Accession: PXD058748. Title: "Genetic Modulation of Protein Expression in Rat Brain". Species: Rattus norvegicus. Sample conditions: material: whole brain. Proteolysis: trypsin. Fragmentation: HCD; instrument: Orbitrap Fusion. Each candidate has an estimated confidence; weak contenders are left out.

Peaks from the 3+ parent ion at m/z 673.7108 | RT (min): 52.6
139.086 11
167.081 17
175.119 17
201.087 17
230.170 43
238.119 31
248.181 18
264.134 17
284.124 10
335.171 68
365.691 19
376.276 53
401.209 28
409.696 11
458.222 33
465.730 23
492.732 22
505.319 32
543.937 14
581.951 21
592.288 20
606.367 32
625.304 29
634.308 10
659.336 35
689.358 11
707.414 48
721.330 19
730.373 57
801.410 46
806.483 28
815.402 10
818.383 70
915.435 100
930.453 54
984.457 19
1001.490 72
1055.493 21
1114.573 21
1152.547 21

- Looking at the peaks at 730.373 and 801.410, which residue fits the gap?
  The gap comes to 71.037. The residue that fits is alanine (A), residue mass 71.037.

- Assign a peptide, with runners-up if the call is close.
  1. [+229.1629]-GWGEAAEALVVTTEK[+229.1629] (confident)

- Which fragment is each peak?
  376.276 y1, 505.319 y2, 606.367 y3, 707.414 y4, 806.483 y5, 659.336 b4, 730.373 b5, 801.410 b6, 930.453 b7, 1001.490 b8, 1114.573 b9, 230.170 whole tag

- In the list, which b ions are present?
  b4, b5, b6, b7, b8 and b9.

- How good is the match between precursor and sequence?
  Calculated m/z 673.7103 implies an error of +0.8 ppm.

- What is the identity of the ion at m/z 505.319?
  The peak at m/z 505.319 is assigned to y2, which represents the last 2 residues (EK), charge 1+.

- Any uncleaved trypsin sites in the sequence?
  None present.